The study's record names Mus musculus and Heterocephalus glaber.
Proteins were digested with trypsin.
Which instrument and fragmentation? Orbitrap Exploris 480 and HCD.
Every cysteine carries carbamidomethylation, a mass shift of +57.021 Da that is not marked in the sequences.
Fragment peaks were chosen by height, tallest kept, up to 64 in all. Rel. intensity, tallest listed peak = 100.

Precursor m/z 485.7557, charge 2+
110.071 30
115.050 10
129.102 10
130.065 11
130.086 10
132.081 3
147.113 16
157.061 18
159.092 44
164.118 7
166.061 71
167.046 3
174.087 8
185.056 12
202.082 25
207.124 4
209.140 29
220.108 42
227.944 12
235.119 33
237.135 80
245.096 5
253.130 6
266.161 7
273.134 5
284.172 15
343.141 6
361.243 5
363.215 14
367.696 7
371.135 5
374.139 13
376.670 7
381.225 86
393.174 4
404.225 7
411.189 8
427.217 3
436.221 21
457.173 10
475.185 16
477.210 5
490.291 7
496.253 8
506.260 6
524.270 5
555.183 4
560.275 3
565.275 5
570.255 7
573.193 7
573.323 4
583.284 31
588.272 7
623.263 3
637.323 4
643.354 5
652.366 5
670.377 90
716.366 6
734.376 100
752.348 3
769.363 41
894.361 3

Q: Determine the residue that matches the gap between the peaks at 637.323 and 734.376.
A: The gap equals 97.053 and corresponds to proline (P), which has a residue mass of 97.053.

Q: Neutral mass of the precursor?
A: The value is 969.497 Da, the product of (m/z − 1.00728) and 2.

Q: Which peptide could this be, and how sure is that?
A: VHPM(+15.99)ETIK (high)

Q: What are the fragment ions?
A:
  110.07 H immonium
  129.10 y1-18
  130.09 y1-17
  147.11 y1
  209.14 a2
  237.14 b2
  361.24 y3
  367.70 y6^2
  374.14 int(PM(+15.99)E)
  427.22 y7-18^2
  436.22 y7^2
  475.19 int(PM(+15.99)ET)
  490.29 y4
  573.32 y5-64
  588.27 int(PM(+15.99)ETI)
  637.32 y5
  670.38 y6-64
  716.37 y6-18
  734.38 y6

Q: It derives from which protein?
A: Bifunctional epoxide hydrolase 2 (GW7_07618, G5BY92, Heterocephalus glaber), residues 369 to 376; number of other genes with the same peptide: 1.

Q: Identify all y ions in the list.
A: y1, y3, y4, y5, y6 and y7.

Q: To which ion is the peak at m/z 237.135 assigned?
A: The m/z 237.135 peak is b2, meaning the first 2 residues (VH), charge 1+.

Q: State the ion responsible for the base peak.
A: The identity of the m/z 734.376 peak is y6: the last 6 residues (PMETIK), charge 1+.